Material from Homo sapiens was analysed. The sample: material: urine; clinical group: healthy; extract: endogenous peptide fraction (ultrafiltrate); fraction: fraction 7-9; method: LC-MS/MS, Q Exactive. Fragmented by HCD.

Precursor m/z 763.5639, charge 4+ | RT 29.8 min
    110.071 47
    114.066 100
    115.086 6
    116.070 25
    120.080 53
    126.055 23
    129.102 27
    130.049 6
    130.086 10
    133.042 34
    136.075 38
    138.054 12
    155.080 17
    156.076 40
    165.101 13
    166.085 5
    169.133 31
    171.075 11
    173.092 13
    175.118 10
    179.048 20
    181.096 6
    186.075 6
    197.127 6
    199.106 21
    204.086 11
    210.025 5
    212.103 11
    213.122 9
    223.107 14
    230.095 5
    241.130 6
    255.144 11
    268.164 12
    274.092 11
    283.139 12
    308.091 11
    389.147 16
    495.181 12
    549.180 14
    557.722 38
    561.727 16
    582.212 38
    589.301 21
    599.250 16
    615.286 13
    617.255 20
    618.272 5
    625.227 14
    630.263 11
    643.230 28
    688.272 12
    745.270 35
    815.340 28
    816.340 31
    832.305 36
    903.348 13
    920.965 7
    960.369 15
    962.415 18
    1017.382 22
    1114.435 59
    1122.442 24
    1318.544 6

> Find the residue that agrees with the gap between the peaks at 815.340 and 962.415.
Gap: 147.075 | Match: phenylalanine (F) | Residue mass: 147.068

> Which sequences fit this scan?
TRC[Carbamidomethyl]PDGQFC[Carbamidomethyl]PVAC[Carbamidomethyl]C[Carbamidomethyl]LDPGGASYSC[Carbamidomethyl]C[Carbamidomethyl]R - very strong

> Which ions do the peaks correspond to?
immonium F 120.080, immonium C(cam) 133.042, immonium Y 136.075, y1 175.118, int PGG 212.103, b2-NH3 241.130, int PVA 268.164, int PGGA 283.139, int C[Carbamidomethyl]LD 389.147, y3 495.181, int C[Carbamidomethyl]C[Carbamidomethyl]LD 549.180, y10^2 557.722, b9^2 561.727, y4 582.212, b5 630.263, y5 745.270, b7 815.340, y6 832.305, y7 903.348, y8 960.369, b8 962.415, y9 1017.382, y10 1114.435, b9 1122.442, b11 1318.544